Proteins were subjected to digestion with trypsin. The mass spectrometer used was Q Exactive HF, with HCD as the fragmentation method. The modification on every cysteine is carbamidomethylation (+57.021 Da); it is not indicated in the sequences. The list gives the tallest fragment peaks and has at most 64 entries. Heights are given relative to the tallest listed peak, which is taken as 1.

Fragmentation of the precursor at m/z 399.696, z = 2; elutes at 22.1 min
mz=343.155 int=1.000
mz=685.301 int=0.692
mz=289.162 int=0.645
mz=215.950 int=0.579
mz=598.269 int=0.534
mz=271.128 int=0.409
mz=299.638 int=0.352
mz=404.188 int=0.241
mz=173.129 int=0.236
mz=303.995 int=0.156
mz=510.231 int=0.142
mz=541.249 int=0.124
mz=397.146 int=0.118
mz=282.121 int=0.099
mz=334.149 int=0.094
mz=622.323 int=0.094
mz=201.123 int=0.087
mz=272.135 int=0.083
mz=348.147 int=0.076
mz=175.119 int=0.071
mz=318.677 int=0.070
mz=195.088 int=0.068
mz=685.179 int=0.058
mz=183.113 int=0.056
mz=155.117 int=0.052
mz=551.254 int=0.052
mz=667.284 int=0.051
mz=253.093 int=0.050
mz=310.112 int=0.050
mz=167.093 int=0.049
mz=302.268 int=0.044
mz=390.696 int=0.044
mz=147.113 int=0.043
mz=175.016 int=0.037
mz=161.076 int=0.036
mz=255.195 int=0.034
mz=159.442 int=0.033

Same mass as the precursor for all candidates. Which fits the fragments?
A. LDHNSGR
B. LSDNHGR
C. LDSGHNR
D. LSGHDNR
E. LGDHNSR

D
b and y ion matches: 3 for A, 6 for B, 5 for C, 11 for D and 3 for E.

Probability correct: 0.99
Ion assignments:
y6++	343.155
y6	685.301
y2	289.162
y5	598.269
y4++	271.128
y5++	299.638
y3	404.188
a2	173.129
b5	510.231
y4	541.249
int(SGHD)	397.146
int(SGH)	282.121
y6-H2O++	334.149
b2	201.123
y2-NH3	272.135
y1	175.119
int(GH)	195.088
b2-H2O	183.113
int(HD)	253.093
int(GHD)	310.112
int(GH-CO)	167.093